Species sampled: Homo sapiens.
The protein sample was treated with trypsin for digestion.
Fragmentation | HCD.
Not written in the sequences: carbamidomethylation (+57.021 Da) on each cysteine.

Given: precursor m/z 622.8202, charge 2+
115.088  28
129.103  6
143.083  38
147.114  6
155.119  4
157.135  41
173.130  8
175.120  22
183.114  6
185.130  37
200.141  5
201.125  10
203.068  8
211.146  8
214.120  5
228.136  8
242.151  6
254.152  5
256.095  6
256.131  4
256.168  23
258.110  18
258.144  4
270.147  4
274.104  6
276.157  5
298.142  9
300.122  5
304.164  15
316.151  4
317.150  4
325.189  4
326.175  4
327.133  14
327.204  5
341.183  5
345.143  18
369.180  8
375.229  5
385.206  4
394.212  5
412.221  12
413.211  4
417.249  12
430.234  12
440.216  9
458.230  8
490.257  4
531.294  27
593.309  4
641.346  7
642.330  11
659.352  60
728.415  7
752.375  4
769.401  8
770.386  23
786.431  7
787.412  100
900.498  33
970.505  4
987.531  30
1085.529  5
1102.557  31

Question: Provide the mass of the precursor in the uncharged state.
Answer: 1243.626 Da, found by subtracting 1.00728 from the m/z and multiplying the difference by 2.

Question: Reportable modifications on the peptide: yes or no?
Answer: Yes. What should be reported: deamidation on Q10.

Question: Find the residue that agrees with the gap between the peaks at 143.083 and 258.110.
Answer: The two peaks differ by 115.027; this matches aspartate (D), residue mass 115.027.

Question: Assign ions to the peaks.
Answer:
- 175.120: y(1) +R
- 304.164: y(2) +Q[Deamidated]
- 417.249: y(3) +L
- 531.294: y(4) +N
- 659.352: y(5) +Q
- 787.412: y(6) +Q
- 394.212: y(6)^2+
- 900.498: y(7) +L
- 987.531: y(8) +S
- 1102.557: y(9) +D
- 143.083: b(2) +AA
- 258.110: b(3) +D
- 345.143: b(4) +S
- 458.230: b(5) +L
- 642.330: y(5)-NH3
- 770.386: y(6)-NH3
- 970.505: y(8)-NH3
- 1085.529: y(9)-NH3
- 327.133: b(4)-H2O
- 440.216: b(5)-H2O
- 115.088: a(2)
- 317.150: a(4)
- 430.234: a(5)
- 173.130: internal SL-CO
- 183.114: internal SL-H2O
- 200.141: internal NL-CO
- 201.125: internal SL
- 203.068: internal DS
- 228.136: internal NL
- 242.151: internal LQ
- 256.095: internal ADS-H2O
- 274.104: internal ADS
- 298.142: internal DSL-H2O
- 316.151: internal DSL

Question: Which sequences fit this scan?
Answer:
- AADSLQQNLQ[Deamidated]R	firm, 99%

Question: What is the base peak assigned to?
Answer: m/z 787.412 is identified as y(6), representing the last 6 residues (QQNLQR), charge 1+.

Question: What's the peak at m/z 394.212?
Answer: m/z 394.212 = y(6)^2+; the last 6 residues (QQNLQR), charge 2+.

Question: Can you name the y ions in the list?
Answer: y1, y2, y3, y4, y5, y6, y7, y8 and y9.

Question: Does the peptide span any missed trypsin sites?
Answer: None present.